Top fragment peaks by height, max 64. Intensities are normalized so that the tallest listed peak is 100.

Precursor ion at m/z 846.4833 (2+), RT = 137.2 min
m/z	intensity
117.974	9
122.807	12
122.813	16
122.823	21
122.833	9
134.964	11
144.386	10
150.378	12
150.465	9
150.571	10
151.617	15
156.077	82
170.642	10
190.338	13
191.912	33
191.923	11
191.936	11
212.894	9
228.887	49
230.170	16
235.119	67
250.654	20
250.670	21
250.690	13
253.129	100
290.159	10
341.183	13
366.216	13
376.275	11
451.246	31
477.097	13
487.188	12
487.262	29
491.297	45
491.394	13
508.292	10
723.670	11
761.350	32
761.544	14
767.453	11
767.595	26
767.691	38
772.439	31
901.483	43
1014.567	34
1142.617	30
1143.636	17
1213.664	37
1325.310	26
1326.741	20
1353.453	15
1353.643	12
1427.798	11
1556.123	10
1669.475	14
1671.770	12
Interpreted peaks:
m/z 156.077: y1
m/z 253.129: y2
m/z 366.216: y3
m/z 772.439: b5
m/z 901.483: b6
m/z 1014.567: b7
m/z 1142.617: b8
m/z 1213.664: b9
m/z 1326.741: b10
m/z 235.119: y2-18
m/z 230.170: whole tag
Peptide: [+229.1629]-TLEAQEIQAILPH
How sure: 0.99
PTMs: a TMT 6/10/11-plex tag on the N-terminus
Elemental formula: C73[13C]4H127N18[15N]O23
Error: +3.8 ppm
Intensity explained: 38%
Bond coverage: 8 of 12
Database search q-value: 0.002
Protein match: 3-hydroxyacyl-[acyl-carrier-protein] dehydratase (fabZ, A0A0D6U5M7)
Residues: 7-19
Organism: Lacticaseibacillus rhamnosus
Observed mass: 1690.952 Da
Cleavage: one end was not made by the enzyme
Residues the ladder does not order: T1-Q5

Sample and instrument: Derived from Lacticaseibacillus rhamnosus. Conditions of this sample: strain: BS-Pro-8 (KCTC 15876BP); material: bacterial vesicles (extracellular vesicles and cell-derived vesicles, pooled); method: TMT 6-plex, nano-LC C18, Orbitrap Exploris 480; tmt channels: extracellular vesicles and cell-derived vesicles. The protease used was trypsin. Ions fragmented via HCD.